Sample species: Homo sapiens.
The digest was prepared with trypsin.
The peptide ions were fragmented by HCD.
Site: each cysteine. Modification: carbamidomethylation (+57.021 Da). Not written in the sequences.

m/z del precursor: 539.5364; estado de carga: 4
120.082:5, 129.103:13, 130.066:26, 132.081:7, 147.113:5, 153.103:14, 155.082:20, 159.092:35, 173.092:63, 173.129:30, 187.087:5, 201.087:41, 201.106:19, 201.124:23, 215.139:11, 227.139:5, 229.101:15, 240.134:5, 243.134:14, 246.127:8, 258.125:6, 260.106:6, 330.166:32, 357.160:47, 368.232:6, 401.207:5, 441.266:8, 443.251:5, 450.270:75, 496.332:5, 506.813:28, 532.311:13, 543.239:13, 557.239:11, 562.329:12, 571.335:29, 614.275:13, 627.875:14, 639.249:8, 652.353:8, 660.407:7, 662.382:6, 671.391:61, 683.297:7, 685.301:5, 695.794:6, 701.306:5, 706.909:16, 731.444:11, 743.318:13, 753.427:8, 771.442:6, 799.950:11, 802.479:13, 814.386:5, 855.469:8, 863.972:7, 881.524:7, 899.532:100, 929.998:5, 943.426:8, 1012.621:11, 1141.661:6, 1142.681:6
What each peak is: 899.532 -> y8 | 450.270 -> y8²⁺ | 173.092 -> a2 | 671.391 -> y12²⁺ | 357.160 -> PMQ internal | 201.087 -> b2 | 159.092 -> imm(W) | 330.166 -> SLE internal | 173.129 -> SL-CO internal | 571.335 -> y10²⁺ | 506.813 -> y9²⁺ | 201.124 -> SL internal | 201.106 -> PM-CO internal | 706.909 -> y13²⁺ | 229.101 -> PM internal | 243.134 -> LE internal | 627.875 -> y11²⁺ | 532.311 -> y4 | 743.318 -> b6 | 802.479 -> y7 | 614.275 -> PMQWA internal | 543.239 -> PMQW internal | 129.103 -> y1-H2O | 562.329 -> y10-H2O²⁺ | 215.139 -> LE-CO internal | 799.950 -> y14²⁺ | 731.444 -> y6 | 557.239 -> b5 | 1012.621 -> y9 | 855.469 -> y15-NH3²⁺ | 441.266 -> y8-H2O²⁺ | 652.353 -> y17³⁺ | 660.407 -> y5 | 881.524 -> y8-H2O | 863.972 -> y15²⁺ | 258.125 -> WA internal | 260.106 -> MQ internal | 662.382 -> y12-H2O²⁺ | 1141.661 -> y10 | 368.232 -> PAAK internal | 240.134 -> PAA internal | 701.306 -> PMQWAS internal | 147.113 -> y1 | 443.251 -> SLEL internal
Proposed peptides:
* AEPMQWASLELPAAKKQEK [99%]
Mods: none | Calculated monoisotopic mass: 2154.1143 Da | Intensity explained: 84% | Backbone bonds with an ion: 14 of 18 | Protein: Cysteine and histidine-rich domain-containing protein 1 (CHORDC1, Q9UHD1) | Position in protein: 307-325 | Organism: Homo sapiens | Neutral mass: 2154.116 Da